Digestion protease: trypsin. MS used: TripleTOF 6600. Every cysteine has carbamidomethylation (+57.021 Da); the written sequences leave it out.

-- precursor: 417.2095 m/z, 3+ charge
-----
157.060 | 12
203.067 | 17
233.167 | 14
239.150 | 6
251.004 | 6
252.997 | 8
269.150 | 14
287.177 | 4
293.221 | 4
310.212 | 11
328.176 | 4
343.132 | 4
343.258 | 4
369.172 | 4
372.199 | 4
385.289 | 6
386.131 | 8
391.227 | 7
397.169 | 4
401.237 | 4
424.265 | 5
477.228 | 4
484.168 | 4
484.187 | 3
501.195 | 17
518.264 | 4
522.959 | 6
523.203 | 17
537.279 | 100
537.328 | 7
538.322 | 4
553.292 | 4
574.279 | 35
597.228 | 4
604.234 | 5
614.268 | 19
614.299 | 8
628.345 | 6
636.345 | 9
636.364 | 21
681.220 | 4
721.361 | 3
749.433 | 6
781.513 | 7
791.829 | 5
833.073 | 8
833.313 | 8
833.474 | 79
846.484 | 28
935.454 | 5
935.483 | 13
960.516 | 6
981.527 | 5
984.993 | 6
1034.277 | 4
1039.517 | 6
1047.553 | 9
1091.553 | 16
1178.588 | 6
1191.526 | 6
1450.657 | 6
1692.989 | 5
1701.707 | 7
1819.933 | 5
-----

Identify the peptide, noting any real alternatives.
SDSNPLVPQHR
Confidence: high, 95%
Other possibilities: -

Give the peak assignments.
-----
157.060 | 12 ?
203.067 | 17 b2+
233.167 | 14 ?
239.150 | 6 ?
251.004 | 6 ?
252.997 | 8 ?
269.150 | 14 y4++
287.177 | 4 ?
293.221 | 4 ?
310.212 | 11 ?
328.176 | 4 ?
343.132 | 4 ?
343.258 | 4 ?
369.172 | 4 ?
372.199 | 4 ?
385.289 | 6 ?
386.131 | 8 b4-H2O+
391.227 | 7 ?
397.169 | 4 ?
401.237 | 4 ?
424.265 | 5 ?
477.228 | 4 ?
484.168 | 4 b5-NH3+
484.187 | 3 ?
501.195 | 17 b5+
518.264 | 4 ?
522.959 | 6 ?
523.203 | 17 ?
537.279 | 100 y4+
537.328 | 7 ?
538.322 | 4 ?
553.292 | 4 ?
574.279 | 35 ?
597.228 | 4 ?
604.234 | 5 ?
614.268 | 19 b6+
614.299 | 8 ?
628.345 | 6 ?
636.345 | 9 ?
636.364 | 21 y5+
681.220 | 4 ?
721.361 | 3 ?
749.433 | 6 y6+
781.513 | 7 ?
791.829 | 5 ?
833.073 | 8 ?
833.313 | 8 ?
833.474 | 79 ?
846.484 | 28 y7+
935.454 | 5 ?
935.483 | 13 ?
960.516 | 6 y8+
981.527 | 5 ?
984.993 | 6 ?
1034.277 | 4 ?
1039.517 | 6 ?
1047.553 | 9 y9+
1091.553 | 16 ?
1178.588 | 6 ?
1191.526 | 6 ?
1450.657 | 6 ?
1692.989 | 5 ?
1701.707 | 7 ?
1819.933 | 5 ?
-----

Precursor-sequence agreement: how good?
The m/z calculates to 417.2143, so the error is -11.5 ppm.

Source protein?
Arogenate dehydratase/prephenate dehydratase 6, chloroplastic (ADT6, Q9SGD6), residues 84 to 94.

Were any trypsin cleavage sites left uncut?
It has none.

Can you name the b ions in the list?
b2, b5 and b6.